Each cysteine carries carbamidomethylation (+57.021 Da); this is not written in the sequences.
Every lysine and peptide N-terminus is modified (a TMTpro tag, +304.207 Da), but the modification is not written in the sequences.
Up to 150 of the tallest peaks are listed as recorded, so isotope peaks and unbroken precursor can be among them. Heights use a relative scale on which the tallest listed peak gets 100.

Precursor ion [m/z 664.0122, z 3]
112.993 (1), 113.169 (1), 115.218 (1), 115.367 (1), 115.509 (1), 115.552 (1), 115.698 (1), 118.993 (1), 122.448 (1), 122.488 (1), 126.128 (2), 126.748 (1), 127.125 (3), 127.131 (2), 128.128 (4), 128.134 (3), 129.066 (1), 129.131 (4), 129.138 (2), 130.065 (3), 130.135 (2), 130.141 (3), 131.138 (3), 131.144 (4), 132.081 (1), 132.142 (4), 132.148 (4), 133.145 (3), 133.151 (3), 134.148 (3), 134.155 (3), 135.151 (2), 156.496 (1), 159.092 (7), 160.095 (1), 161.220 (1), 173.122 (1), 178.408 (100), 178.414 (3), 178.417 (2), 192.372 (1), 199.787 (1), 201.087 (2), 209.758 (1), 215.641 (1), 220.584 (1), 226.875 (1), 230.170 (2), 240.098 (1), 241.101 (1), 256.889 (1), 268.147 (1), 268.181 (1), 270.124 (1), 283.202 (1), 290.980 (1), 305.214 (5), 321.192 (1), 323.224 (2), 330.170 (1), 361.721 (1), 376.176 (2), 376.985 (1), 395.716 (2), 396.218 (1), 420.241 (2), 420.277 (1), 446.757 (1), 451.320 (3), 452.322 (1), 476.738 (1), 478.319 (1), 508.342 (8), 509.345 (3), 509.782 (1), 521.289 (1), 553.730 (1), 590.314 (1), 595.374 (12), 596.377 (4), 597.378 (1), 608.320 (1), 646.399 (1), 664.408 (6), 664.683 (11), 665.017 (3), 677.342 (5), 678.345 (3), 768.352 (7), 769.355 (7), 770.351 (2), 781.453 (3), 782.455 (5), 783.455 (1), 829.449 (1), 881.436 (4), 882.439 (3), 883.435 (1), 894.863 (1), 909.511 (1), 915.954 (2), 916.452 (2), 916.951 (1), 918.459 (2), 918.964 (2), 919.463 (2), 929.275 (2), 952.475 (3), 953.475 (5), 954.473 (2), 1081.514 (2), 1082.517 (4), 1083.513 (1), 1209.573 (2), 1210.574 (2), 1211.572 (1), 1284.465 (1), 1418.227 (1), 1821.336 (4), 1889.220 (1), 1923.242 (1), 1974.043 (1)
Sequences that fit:
* DTSCLAEQWSGK	0.99
PTMs: only the fixed ones
Formula: C73[13C]14H138N18[15N]4O28S
Theoretical neutral mass: 1989.0123 Da
Error: +1.3 ppm
Source protein: Protein canopy homolog 3 (CNPY3, Q9BT09)
Taxon: Homo sapiens
Residues the ladder does not order: none
Matched peaks: 595.374 = y3, 508.342 = y2, 768.352 = b4, 769.355 = b4 M+1, 159.092 = imm W, 305.214 = whole tag, 881.436 = b5, 132.142 = reporter, 596.377 = y3 M+1, 129.131 = reporter, 132.148 = reporter, 131.144 = reporter, 128.128 = reporter, 781.453 = y4, 509.345 = y2 M+1, 128.134 = reporter, 451.320 = y1, 882.439 = b5 M+1, 133.151 = reporter, 131.138 = reporter, 127.125 = reporter, 134.148 = reporter, 133.145 = reporter, 134.155 = reporter, 130.141 = reporter, 952.475 = b6, 129.138 = reporter, 130.135 = reporter, 135.151 = reporter, 420.241 = b1, 1081.514 = b7, 770.351 = b4 M+2, 127.131 = reporter, 126.128 = reporter, 1210.574 = b8 M+1, 1209.573 = b8, 608.320 = b3, 883.435 = b5 M+2, 1211.572 = b8 M+2, 590.314 = b3-H2O, 521.289 = b2, 160.095 = imm W M+1, 597.378 = y3 M+2, 452.322 = y1 M+1, 909.511 = y5

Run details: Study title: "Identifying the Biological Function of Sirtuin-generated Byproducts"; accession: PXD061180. The sample was obtained from Homo sapiens. Experimental condition: strain: HCT116; material: cell lysate; extract: soluble fraction after 48-58 °C heat gradient; multiplexed treatments: water control, O-acetyl-ADP-ribose, ADP-ribose, nicotinamide, NAD, AMP (1 mM each). enzyme=trypsin. Fragmentation: HCD; instrument: Orbitrap Fusion Lumos.